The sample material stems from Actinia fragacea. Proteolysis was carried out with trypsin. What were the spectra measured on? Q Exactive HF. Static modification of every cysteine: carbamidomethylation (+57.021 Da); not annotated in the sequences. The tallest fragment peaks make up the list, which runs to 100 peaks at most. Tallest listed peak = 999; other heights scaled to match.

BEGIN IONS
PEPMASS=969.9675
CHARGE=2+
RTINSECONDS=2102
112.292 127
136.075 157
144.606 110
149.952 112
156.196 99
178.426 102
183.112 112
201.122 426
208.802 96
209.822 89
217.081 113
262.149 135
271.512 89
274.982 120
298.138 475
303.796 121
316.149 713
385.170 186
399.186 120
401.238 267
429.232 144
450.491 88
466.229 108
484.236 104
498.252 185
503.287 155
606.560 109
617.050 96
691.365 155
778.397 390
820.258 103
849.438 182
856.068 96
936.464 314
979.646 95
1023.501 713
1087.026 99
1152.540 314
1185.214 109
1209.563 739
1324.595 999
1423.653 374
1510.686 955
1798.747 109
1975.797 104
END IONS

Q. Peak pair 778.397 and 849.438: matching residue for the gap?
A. Subtraction gives 71.041, which matches the residue mass of alanine (A) (71.037).

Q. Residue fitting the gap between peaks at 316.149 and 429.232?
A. With a residue mass of 113.084, leucine or isoleucine (L/I) matches the gap of 113.083.

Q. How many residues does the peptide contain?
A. Number of residues: 19.

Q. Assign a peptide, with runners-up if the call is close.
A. VTDISVDGESSASSTQLSR, confident, 99%

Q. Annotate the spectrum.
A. 183.112 [b2-H2O] | 201.122 [b2] | 217.081 [internal TD] | 262.149 [y2] | 298.138 [b3-H2O] | 316.149 [b3] | 401.238 [a4] | 429.232 [b4] | 498.252 [b5-H2O] | 503.287 [y4] | 691.365 [y6] | 778.397 [y7] | 849.438 [y8] | 936.464 [y9] | 1023.501 [y10] | 1152.540 [y11] | 1209.563 [y12] | 1324.595 [y13] | 1423.653 [y14] | 1510.686 [y15]